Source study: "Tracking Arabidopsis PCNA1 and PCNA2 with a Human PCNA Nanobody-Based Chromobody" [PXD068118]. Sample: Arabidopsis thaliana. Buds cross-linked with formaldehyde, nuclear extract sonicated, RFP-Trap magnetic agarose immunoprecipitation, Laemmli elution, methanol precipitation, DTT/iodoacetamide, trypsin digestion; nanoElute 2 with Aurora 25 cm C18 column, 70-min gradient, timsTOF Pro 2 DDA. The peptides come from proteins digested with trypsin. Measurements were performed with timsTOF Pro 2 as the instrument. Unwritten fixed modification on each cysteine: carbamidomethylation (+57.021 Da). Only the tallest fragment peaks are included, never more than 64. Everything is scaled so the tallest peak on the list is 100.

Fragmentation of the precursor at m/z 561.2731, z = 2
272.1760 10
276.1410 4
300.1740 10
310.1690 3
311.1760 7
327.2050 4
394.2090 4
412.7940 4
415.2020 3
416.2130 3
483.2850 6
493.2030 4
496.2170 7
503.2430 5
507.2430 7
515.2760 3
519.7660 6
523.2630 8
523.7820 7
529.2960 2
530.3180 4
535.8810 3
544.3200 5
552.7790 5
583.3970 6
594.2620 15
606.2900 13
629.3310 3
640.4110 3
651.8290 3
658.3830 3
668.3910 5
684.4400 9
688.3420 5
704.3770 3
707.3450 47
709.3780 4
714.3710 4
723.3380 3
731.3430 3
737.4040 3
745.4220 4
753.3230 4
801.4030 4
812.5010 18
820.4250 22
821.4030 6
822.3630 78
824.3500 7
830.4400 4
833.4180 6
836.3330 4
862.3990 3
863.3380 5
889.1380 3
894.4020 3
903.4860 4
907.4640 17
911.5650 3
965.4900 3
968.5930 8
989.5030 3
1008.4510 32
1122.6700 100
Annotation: 493.2030 y4; 606.2900 y5 +L; 707.3450 y6 +T; 822.3630 y7 +N(deam); 1008.4510 y8 +W; 300.1740 b2 +LW; 415.2020 b3 +N(deam); 629.3310 b5 +TL; 496.2170 y8-NH3++; 272.1760 a2
What it could be:
1. LWN(deam)TLGECK | 95%
Modifications: deamidation on N3; Calculated monoisotopic mass: 1120.5223 Da; Intensity explained: 35%; Cleavages seen: 5 of 8; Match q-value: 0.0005; Residues the ladder does not order: G6-K9